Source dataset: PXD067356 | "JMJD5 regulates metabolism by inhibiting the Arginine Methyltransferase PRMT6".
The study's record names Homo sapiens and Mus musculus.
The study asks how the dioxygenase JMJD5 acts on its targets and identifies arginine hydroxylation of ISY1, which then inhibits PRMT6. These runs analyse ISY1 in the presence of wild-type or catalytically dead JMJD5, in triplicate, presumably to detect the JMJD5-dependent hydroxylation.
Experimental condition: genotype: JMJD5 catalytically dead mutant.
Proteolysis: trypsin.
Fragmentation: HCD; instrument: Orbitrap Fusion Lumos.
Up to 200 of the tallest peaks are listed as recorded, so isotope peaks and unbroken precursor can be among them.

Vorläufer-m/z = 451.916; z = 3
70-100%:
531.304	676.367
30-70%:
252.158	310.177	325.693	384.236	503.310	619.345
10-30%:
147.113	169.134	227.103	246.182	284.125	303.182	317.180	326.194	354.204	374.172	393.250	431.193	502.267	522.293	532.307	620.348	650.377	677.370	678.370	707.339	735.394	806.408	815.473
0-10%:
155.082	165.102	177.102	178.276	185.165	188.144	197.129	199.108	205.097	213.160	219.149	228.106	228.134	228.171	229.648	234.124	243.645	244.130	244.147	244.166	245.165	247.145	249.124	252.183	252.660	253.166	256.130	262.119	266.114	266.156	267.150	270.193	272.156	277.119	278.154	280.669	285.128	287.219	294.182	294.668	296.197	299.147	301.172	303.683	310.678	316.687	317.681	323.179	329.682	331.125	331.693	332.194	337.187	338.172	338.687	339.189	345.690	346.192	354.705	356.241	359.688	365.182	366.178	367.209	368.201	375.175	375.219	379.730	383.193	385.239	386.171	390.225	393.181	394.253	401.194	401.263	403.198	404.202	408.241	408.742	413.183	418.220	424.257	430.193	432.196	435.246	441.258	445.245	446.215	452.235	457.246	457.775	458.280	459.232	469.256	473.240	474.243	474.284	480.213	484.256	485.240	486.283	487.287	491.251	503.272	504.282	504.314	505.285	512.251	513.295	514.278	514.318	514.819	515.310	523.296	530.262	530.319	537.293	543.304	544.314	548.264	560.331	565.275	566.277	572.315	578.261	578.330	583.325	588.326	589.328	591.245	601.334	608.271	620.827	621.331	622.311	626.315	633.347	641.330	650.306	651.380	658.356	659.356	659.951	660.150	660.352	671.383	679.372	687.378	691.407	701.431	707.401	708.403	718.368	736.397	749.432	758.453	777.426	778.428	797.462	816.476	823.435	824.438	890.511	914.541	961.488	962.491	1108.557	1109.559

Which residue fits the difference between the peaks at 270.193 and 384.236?
The spacing comes out at 114.043. That corresponds to asparagine (N), residue mass 114.043.

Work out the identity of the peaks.
147.113 (y(1) +K) | 246.182 (y(2) +V) | 393.250 (y(3) +F) | 197.129 (y(3)++) | 522.293 (y(4) +E) | 619.345 (y(5) +P) | 310.177 (y(5)++) | 676.367 (y(6) +G) | 338.687 (y(6)++) | 823.435 (y(7) +F) | 620.827 (y(10)++ +RNF) | 270.193 (b(2) +LR) | 384.236 (b(3) +N) | 531.304 (b(4) +F) | 266.156 (b(4)++) | 735.394 (b(6) +FG) | 368.201 (b(6)++) | 961.488 (b(8) +PE) | 1108.557 (b(9) +F) | 228.171 (y(2)-H2O) | 504.282 (y(4)-H2O) | 601.334 (y(5)-H2O) | 301.172 (y(5)-H2O++) | 658.356 (y(6)-H2O) | 329.682 (y(6)-H2O++) | 806.408 (y(7)-NH3) | 252.183 (b(2)-H2O) | 253.166 (b(2)-NH3) | 367.209 (b(3)-NH3) | 513.295 (b(4)-H2O) | 514.278 (b(4)-NH3) | 718.368 (b(6)-NH3) | 359.688 (b(6)-NH3++) | 356.241 (a(3)) | 503.310 (a(4)) | 707.401 (a(6)) | 677.370 (parent++) | 155.082 (internal GP) | 177.102 (internal FG-CO) | 199.108 (internal PE-CO) | 205.097 (internal FG) | 219.149 (internal FV-CO) | 227.103 (internal PE) | 234.124 (internal NF-CO) | 247.145 (internal FV) | 249.124 (internal EF-CO) | 262.119 (internal NF) | 266.114 (internal GPE-H2O) | 277.119 (internal EF) | 284.125 (internal GPE) | 374.172 (internal PEF) | 418.220 (internal RNF) | 431.193 (internal FGPE) | 473.240 (internal PEFV) | 228.106 (internal PE isotope) | 285.128 (internal GPE isotope) | 310.678 (y(5)++ isotope) | 339.189 (y(6)++ isotope) | 375.175 (internal PEF isotope) | 385.239 (b(3) isotope) | 394.253 (y(3) isotope) | 432.196 (internal FGPE isotope) | 474.243 (internal PEFV isotope) | 504.314 (a(4) isotope) | 505.285 (y(4)-H2O isotope) | 523.296 (y(4) isotope) | 532.307 (b(4) isotope) | 620.348 (y(5) isotope) | 621.331 (y(10)++ isotope) | 659.356 (y(6)-H2O isotope) | 708.403 (a(6) isotope) | 736.397 (b(6) isotope) | 824.438 (y(7) isotope) | 962.491 (b(8) isotope) | 1109.559 (b(9) isotope)

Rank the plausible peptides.
LRNFFGPEFVK
Probability correct: 99%

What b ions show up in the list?
b2, b3, b4, b6, b8 and b9.

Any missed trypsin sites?
1: after R2.